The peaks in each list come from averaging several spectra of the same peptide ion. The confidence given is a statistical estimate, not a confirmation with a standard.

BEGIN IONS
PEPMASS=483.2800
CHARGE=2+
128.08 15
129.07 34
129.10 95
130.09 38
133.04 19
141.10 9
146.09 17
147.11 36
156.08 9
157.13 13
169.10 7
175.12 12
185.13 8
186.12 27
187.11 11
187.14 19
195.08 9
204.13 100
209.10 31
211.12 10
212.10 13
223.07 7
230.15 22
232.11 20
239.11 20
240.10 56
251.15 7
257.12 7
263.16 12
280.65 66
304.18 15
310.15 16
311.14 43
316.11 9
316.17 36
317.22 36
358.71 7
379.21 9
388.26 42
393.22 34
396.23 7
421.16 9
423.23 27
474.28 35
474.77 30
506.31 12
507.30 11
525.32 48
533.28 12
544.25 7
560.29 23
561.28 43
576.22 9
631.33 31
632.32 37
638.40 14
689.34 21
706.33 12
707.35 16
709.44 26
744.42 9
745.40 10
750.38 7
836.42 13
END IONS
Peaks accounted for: 147.11 y1 +K; 204.13 y2 +G; 317.22 y3 +I; 388.26 y4 +A; 525.32 y5 +H; 263.16 y5^2; 638.40 y6 +I; 709.44 y7 +A; 257.12 b2 +QQ; 129.10 y1-H2O; 130.09 y1-NH3; 186.12 y2-H2O; 187.11 y2-NH3; 239.11 b2-H2O; 240.10 b2-NH3; 310.15 b3-H2O; 311.14 b3-NH3; 423.23 b4-H2O; 560.29 b5-H2O; 561.28 b5-NH3; 280.65 b5-H2O^2; 631.33 b6-H2O; 632.32 b6-NH3; 316.17 b6-H2O^2; 744.42 b7-H2O; 745.40 b7-NH3; 474.28 precursor-H2O^2; 474.77 precursor-NH3^2; 157.13 int. AI-CO; 185.13 int. AI; 209.10 int. HA; 251.15 int. IH; 379.21 int. HAIG; 393.22 int. AIHA
Best hit: QQAIHAIGK (confidence 0.99)
PTMs: none
Formula: C42H72N14O12
Theoretical neutral mass: 964.5454 Da
Protein match: Bifunctional protein PutA (putA, P09546)
Location: 305-313
Species: Escherichia coli

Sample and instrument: Organism: Escherichia coli. The peptide ions were fragmented by HCD.